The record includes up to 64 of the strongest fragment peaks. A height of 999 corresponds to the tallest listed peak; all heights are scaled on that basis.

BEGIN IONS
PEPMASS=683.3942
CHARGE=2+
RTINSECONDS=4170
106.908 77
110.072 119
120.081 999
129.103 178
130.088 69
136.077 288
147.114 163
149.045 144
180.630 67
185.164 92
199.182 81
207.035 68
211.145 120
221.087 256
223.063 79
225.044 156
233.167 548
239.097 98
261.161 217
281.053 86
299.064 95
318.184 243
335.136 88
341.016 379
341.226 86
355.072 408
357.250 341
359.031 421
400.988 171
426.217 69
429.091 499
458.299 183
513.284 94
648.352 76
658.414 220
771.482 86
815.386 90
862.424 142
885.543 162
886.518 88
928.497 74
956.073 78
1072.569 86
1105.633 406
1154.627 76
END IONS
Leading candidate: FLGYNISITPLK 99%
Formula: C66H104N14O17
Calculated monoisotopic mass: 1364.7704 Da
Intensity explained: 49%
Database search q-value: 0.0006
Protein's organism: Saccharomyces cerevisiae
Order not fixed by the main ion series: F1-L2, N5-I6, S7-I8, P10-L11
Annotation: 147.11 = y(1)+ | 357.25 = y(3)+ | 458.30 = y(4)+ | 658.41 = y(6)+ | 885.54 = y(8)+ | 1105.63 = y(10)+ | 261.16 = b(2)+ | 318.18 = b(3)+ | 129.10 = y(1)-H2O+ | 130.09 = y(1)-NH3+ | 233.17 = a(2)+ | 211.15 = PL internal | 335.14 = GYN internal | 120.08 = F immonium | 136.08 = Y immonium

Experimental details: Species: Saccharomyces cerevisiae. The sample: material: mitochondria; genotype: wild type; method: Orbitrap Exploris 480, DDA positive mode. Digestion of the proteins employed trypsin. Fragmentation by HCD.